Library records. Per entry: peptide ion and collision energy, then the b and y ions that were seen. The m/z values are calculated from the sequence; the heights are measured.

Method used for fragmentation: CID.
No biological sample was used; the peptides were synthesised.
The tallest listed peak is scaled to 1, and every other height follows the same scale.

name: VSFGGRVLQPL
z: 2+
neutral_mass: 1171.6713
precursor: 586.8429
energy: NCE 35
productMz: [229.15, 357.21, 470.30, 472.77, 493.79, 521.30, 537.31, 569.37, 604.32, 703.39, 725.47, 782.49, 816.47, 839.51, 944.53, 986.58, 1041.58, 1073.61]
I: [0.450, 0.070, 0.020, 0.230, 0.110, 0.280, 0.030, 0.100, 0.020, 0.040, 0.020, 0.030, 0.210, 0.040, 1.000, 0.030, 0.010, 0.010]
ion: ["y2", "y3", "y4", "b9²⁺", "y9²⁺", "b10²⁺", "y10²⁺", "y5", "b6", "b7", "y6", "y7", "b8", "y8", "b9", "y9", "b10", "y10"]

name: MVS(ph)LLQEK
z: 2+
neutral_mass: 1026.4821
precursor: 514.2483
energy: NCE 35
productMz: [147.11, 231.12, 276.16, 398.11, 399.19, 404.21, 448.73, 517.30, 624.28, 630.38, 752.34, 797.38, 881.38, 896.45]
I: [0.010, 0.270, 0.090, 0.100, 0.020, 0.170, 0.100, 0.020, 0.070, 0.160, 0.040, 1.000, 0.030, 0.140]
ion: ["y1", "b2", "y2", "b3", "y6²⁺", "y3", "y7²⁺", "y4", "b5", "y5", "b6", "y6", "b7", "y7"]

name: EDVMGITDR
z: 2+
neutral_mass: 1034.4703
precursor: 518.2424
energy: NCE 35
productMz: [175.12, 245.08, 290.15, 344.15, 346.67, 391.19, 396.21, 475.19, 504.28, 561.30, 645.29, 692.34, 746.34, 791.41]
I: [0.020, 0.060, 0.070, 0.090, 0.050, 1.000, 0.040, 0.080, 0.090, 0.680, 0.070, 0.270, 0.020, 0.080]
ion: ["y1", "b2", "y2", "b3", "y6²⁺", "y3", "y7²⁺", "b4", "y4", "y5", "b6", "y6", "b7", "y7"]

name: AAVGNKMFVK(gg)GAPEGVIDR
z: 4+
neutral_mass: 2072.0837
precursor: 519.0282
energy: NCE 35
productMz: [175.12, 202.12, 242.15, 251.65, 280.16, 290.15, 299.17, 393.21, 403.23, 410.21, 413.21, 418.90, 428.73, 457.24, 459.75, 462.58, 467.92, 502.30, 505.60, 511.60, 524.60, 541.31, 557.63, 559.32, 578.31, 580.82, 592.31, 595.32, 609.33, 611.32, 627.84, 633.66, 644.85, 668.02, 672.35, 688.36, 693.37, 701.38, 757.89, 785.42, 786.40, 819.42, 835.94, 918.49]
I: [0.020, 0.020, 0.020, 0.020, 0.030, 0.050, 0.030, 0.220, 0.310, 0.020, 0.020, 0.010, 0.020, 0.070, 0.020, 0.040, 0.020, 0.040, 0.090, 0.010, 0.020, 0.020, 0.120, 0.110, 0.140, 0.140, 0.020, 0.010, 0.020, 0.360, 0.090, 0.010, 1.000, 0.040, 0.050, 0.020, 0.010, 0.060, 0.060, 0.060, 0.180, 0.030, 0.080, 0.030]
ion: ["y1", "y3²⁺", "b3", "y4²⁺", "y5²⁺", "y2", "b4", "y7²⁺", "y3", "b8²⁺", "b5", "y11³⁺", "y8²⁺", "y9²⁺", "b9²⁺", "b13³⁺", "y12³⁺", "y4", "b14³⁺", "y13³⁺", "b15³⁺", "b6", "b16³⁺", "y5", "y10²⁺", "b10²⁺", "y15³⁺", "b17³⁺", "b11²⁺", "y16³⁺", "y11²⁺", "b18³⁺", "b12²⁺", "y18³⁺", "b7", "y6", "b13²⁺", "y12²⁺", "b14²⁺", "y7", "b15²⁺", "b8", "b16²⁺", "b9"]

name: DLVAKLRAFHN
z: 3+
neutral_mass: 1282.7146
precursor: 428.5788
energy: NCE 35
productMz: [133.06, 229.12, 270.12, 320.71, 322.67, 328.19, 379.21, 398.76, 399.22, 417.19, 434.27, 443.26, 478.77, 488.23, 527.32, 528.31, 576.34, 584.85, 640.40, 644.33, 757.41]
I: [0.020, 0.190, 0.020, 0.070, 0.020, 0.040, 0.060, 0.050, 0.050, 0.150, 0.020, 0.110, 0.840, 0.020, 0.080, 1.000, 0.170, 0.130, 0.030, 0.010, 0.020]
ion: ["y1", "b2", "y2", "b6²⁺", "y5²⁺", "b3", "y6²⁺", "b7²⁺", "b4", "y3", "b8²⁺", "y7²⁺", "y8²⁺", "y4", "b5", "y9²⁺", "b10²⁺", "y10²⁺", "b6", "y5", "y6"]

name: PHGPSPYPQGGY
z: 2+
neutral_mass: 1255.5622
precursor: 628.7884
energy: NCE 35
productMz: [182.08, 235.12, 239.10, 287.14, 296.12, 368.67, 389.19, 417.20, 424.18, 476.23, 481.23, 509.74, 521.24, 538.25, 573.28, 580.26, 684.30, 736.34, 781.35, 833.39, 961.45, 965.44, 1018.47, 1022.46, 1075.50, 1159.52]
I: [0.020, 0.040, 0.020, 0.020, 0.040, 0.020, 0.070, 0.030, 0.050, 0.120, 0.150, 0.140, 0.900, 0.320, 0.100, 0.390, 0.060, 1.000, 0.210, 0.070, 0.260, 0.040, 0.050, 0.040, 0.040, 0.030]
ion: ["y1", "b2", "y2", "b6²⁺", "y3", "b7²⁺", "b4", "b8²⁺", "y4", "b5", "b9²⁺", "b10²⁺", "y5", "b11²⁺", "b6", "y11²⁺", "y6", "b7", "y7", "b8", "b9", "y9", "b10", "y10", "b11", "y11"]

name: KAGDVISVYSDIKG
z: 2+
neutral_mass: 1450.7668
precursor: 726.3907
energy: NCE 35
productMz: [204.13, 257.16, 317.22, 372.19, 385.72, 432.25, 467.26, 471.26, 519.28, 568.29, 584.34, 624.83, 662.34, 671.37, 682.34, 688.87, 770.44, 781.41, 868.44, 933.50, 981.53, 1020.54, 1080.59, 1135.56, 1195.62, 1248.65, 1252.64, 1323.68]
I: [0.020, 0.010, 0.270, 0.110, 0.010, 0.020, 0.020, 0.080, 0.080, 0.040, 0.260, 0.030, 0.020, 0.070, 0.240, 0.070, 0.330, 0.080, 0.340, 0.160, 0.260, 0.060, 0.220, 1.000, 0.020, 0.850, 0.140, 0.230]
ion: ["y2", "b3", "y3", "b4", "b8²⁺", "y4", "b9²⁺", "b5", "y5", "b11²⁺", "b6", "b12²⁺", "y13²⁺", "b7", "y6", "b13²⁺", "b8", "y7", "y8", "b9", "y9", "b10", "y10", "b11", "y11", "b12", "y12", "y13"]

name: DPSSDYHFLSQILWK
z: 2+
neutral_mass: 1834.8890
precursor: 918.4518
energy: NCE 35
productMz: [333.19, 387.15, 446.28, 502.18, 559.36, 639.28, 665.24, 687.42, 695.82, 752.36, 768.90, 774.45, 802.30, 812.41, 845.40, 860.94, 887.53, 949.37, 1034.60, 1062.45, 1149.48, 1171.66, 1277.54, 1334.73, 1390.63, 1503.71, 1689.79]
I: [0.067, 0.017, 0.067, 0.017, 0.033, 0.017, 0.067, 0.067, 0.050, 0.033, 0.100, 0.150, 0.083, 0.233, 0.083, 1.000, 0.117, 0.050, 0.150, 0.083, 0.017, 0.133, 0.033, 0.083, 0.067, 0.083, 0.017]
ion: ["y2", "b4", "y3", "b5", "y4", "b11²⁺", "b6", "y5", "b12²⁺", "b13²⁺", "y12²⁺", "y6", "b7", "y13²⁺", "b14²⁺", "y14²⁺", "y7", "b8", "y8", "b9", "b10", "y9", "b11", "y10", "b12", "b13", "b14"]

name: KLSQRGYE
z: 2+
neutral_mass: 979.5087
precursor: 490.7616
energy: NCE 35
productMz: [148.06, 242.19, 311.12, 368.15, 417.24, 426.71, 524.25, 613.38, 652.30, 670.40, 739.34, 833.46, 852.42]
I: [0.024, 0.084, 0.024, 0.012, 0.265, 0.169, 0.048, 0.024, 0.060, 0.012, 1.000, 0.024, 0.723]
ion: ["y1", "b2", "y2", "y3", "b7²⁺", "y7²⁺", "y4", "b5", "y5", "b6", "y6", "b7", "y7"]

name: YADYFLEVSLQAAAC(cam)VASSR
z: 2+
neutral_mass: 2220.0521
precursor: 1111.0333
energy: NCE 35
productMz: [349.18, 350.13, 420.22, 513.20, 519.29, 567.29, 610.81, 660.27, 679.32, 724.86, 750.36, 773.35, 781.40, 821.39, 854.94, 892.43, 902.39, 936.47, 993.98, 1001.46, 1020.49, 1029.50, 1088.49, 1133.57, 1201.58, 1220.61, 1319.67, 1329.64, 1400.67, 1448.72, 1471.71, 1542.75, 1561.80, 1702.78, 1708.87, 1801.85, 1872.88, 1959.92]
I: [0.112, 0.025, 0.125, 0.025, 0.150, 0.025, 0.025, 0.062, 0.587, 0.025, 0.700, 0.062, 0.075, 0.638, 0.062, 0.688, 0.238, 0.038, 0.062, 0.325, 0.638, 0.062, 1.000, 0.288, 0.125, 0.850, 0.275, 0.213, 0.250, 0.200, 0.288, 0.200, 0.112, 0.075, 0.062, 0.100, 0.225, 0.062]
ion: ["y3", "b3", "y4", "b4", "y5", "y11²⁺", "y12²⁺", "b5", "y6", "y14²⁺", "y7", "b6", "y15²⁺", "y8", "y16²⁺", "y9", "b7", "y17²⁺", "y18²⁺", "b8", "y10", "y19²⁺", "b9", "y11", "b10", "y12", "y13", "b11", "b12", "y14", "b13", "b14", "y15", "b15", "y16", "b16", "b17", "b18"]